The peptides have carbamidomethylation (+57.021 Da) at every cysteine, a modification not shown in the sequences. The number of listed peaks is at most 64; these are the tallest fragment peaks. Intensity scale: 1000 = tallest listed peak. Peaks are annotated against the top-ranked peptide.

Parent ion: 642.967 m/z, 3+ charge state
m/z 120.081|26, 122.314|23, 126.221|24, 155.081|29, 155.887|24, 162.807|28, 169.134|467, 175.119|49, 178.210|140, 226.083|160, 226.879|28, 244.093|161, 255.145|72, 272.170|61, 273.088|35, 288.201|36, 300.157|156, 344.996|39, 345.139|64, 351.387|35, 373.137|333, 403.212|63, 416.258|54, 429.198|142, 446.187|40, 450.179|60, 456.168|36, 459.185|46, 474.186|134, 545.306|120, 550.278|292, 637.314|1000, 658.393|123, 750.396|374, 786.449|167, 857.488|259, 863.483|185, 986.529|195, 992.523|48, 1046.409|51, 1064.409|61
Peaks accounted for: immonium F 120.081, y1 175.119, internal DQ 244.093, y2-NH3 255.145, y2 272.170, y3 403.212, b5 459.185, y4 550.278, y5 637.314, y6 750.396, y7 863.483, y8 992.523, b11-H2O 1046.409, b11 1064.409
Rank 1: ASGDQSSNTSELLSFMPR
Confidence in the match: 99%
Next best: none
Mods: none | Formula: C79H127N23O31S | Theoretical neutral mass: 1925.8789 Da | Explained intensity: 46% | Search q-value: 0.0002 | Source protein: Phosphatidylinositol 4-phosphate 3-kinase C2 domain-containing subunit alpha isoform X1 (LOC113507614, A0A7E5X1F8) | Neutral mass: 1925.879 Da | Residues the ladder does not order: A1-Q5, S6-S10

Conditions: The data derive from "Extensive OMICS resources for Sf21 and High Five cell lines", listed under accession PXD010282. Species in the dataset: Spodoptera frugiperda and Trichoplusia ni. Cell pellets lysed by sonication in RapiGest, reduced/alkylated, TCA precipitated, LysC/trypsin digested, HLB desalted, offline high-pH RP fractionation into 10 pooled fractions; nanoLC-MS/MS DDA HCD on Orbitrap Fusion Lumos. Experimental condition: strain: High Five; material: cells; extract: tryptic peptides, high pH reversed-phase prefractionated; method: MaxQuant Andromeda peak list, HCD FTMS. Digestion of the proteins employed trypsin. Peaks come from MaxQuant's processed lists, in which most multiply charged fragments are given as 1+.